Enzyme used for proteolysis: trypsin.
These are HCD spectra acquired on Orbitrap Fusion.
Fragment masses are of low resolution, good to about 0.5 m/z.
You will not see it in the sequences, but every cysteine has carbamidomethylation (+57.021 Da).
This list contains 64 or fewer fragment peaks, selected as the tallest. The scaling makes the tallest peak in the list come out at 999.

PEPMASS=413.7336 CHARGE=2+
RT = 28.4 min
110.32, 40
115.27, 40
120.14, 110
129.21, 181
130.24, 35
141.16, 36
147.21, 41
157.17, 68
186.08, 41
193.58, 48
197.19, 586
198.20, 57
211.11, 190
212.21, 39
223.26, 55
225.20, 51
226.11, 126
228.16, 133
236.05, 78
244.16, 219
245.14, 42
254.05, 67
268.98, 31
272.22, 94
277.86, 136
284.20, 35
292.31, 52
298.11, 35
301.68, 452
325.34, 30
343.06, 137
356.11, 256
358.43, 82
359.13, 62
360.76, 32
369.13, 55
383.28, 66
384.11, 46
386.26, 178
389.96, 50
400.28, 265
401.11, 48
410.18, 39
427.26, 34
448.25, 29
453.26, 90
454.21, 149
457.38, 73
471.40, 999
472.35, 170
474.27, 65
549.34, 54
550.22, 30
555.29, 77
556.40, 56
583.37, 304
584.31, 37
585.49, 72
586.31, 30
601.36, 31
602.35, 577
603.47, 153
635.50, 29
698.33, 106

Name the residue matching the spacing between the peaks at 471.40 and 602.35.
The interval measures 130.95 and matches methionine (M), residue mass 131.04.

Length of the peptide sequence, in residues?
7 amino acid residues.

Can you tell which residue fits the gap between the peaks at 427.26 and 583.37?
With a residue mass of 156.10, arginine (R) matches the gap of 156.11.

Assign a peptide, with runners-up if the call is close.
[Gln->pyro-Glu]-QLMARPK (prob. 99%)

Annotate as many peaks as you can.
* 147.21 = y1
* 197.19 = a2
* 225.20 = b2
* 226.11 = y2-H2O
* 244.16 = y2
* 301.68 = y5 2+
* 356.11 = b3
* 358.43 = y6 2+
* 383.28 = y3-NH3
* 400.28 = y3
* 401.11 = y3 isotope
* 410.18 = b4-NH3
* 427.26 = b4
* 453.26 = y4-H2O
* 454.21 = y4-NH3
* 471.40 = y4
* 472.35 = y4 isotope
* 555.29 = a5
* 583.37 = b5
* 602.35 = y5
* 603.47 = y5 isotope
* 698.33 = y6-NH3